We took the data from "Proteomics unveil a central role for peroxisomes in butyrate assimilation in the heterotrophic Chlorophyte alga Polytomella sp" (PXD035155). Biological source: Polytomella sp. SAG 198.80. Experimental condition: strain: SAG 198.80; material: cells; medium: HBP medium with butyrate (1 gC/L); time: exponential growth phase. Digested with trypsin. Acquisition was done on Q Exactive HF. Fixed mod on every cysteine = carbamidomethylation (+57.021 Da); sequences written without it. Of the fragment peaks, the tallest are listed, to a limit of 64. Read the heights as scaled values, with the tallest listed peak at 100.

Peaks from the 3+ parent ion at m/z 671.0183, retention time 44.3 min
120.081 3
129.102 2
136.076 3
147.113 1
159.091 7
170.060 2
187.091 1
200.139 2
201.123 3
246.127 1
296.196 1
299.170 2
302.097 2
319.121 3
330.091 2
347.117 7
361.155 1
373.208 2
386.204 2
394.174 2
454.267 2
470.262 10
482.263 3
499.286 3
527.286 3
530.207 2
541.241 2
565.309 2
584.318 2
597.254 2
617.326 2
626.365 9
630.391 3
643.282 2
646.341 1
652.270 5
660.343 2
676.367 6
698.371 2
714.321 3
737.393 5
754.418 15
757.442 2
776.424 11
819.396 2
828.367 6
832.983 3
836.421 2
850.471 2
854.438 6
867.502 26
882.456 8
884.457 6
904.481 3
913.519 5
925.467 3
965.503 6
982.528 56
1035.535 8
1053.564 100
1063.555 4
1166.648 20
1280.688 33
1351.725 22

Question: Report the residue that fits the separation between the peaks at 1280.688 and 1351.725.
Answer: Here the gap is 71.037, a match for alanine (A) with its residue mass of 71.037.

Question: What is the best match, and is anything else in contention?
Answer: WCISLANIADIQRPPEK - 0.99

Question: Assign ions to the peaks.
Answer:
m/z 1053.56: y9
m/z 982.53: y8
m/z 1280.69: y11
m/z 867.50: y7
m/z 1351.73: y12
m/z 1166.65: y10
m/z 754.42: y6
m/z 776.42: y14²⁺
m/z 470.26: y4
m/z 626.37: y5
m/z 159.09: immonium W
m/z 347.12: b2
m/z 828.37: b7-NH3
m/z 676.37: y12²⁺
m/z 965.50: y8-NH3
m/z 737.39: y6-NH3
m/z 527.29: y9²⁺
m/z 319.12: a2
m/z 201.12: int IS
m/z 850.47: y7-NH3
m/z 299.17: int LAN
m/z 386.20: int SLAN
m/z 129.10: y1-H2O
m/z 373.21: y3
m/z 361.16: int CIS
m/z 147.11: y1

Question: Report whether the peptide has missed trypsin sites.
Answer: No.